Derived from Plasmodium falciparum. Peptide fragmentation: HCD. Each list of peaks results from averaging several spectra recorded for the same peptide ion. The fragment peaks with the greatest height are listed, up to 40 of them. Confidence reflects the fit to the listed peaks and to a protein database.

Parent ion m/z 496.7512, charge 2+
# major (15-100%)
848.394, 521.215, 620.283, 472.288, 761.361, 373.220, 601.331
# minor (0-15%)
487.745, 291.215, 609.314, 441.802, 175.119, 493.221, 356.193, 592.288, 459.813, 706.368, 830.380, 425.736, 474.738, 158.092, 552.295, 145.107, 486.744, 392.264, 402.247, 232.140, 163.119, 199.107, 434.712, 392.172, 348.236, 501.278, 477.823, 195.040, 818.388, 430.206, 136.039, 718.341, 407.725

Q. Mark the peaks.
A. 145.107 -> tag ion; 158.092 -> y1-NH3; 175.119 -> y1; 199.107 -> internal-PT; 232.140 -> b1; 356.193 -> y3-NH3; 373.220 -> y3; 392.172 -> b2; 472.288 -> y4; 487.745 -> precursor-H2O++; 493.221 -> a3; 521.215 -> b3; 592.288 -> a4; 601.331 -> y5; 620.283 -> b4; 761.361 -> y6; 818.388 -> b6

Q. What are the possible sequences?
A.
* (+144.10)-SC(+57.02)EVPTR (near certain)

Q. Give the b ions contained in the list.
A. b1, b2, b3, b4 and b6.

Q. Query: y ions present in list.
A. y1, y3, y4, y5 and y6.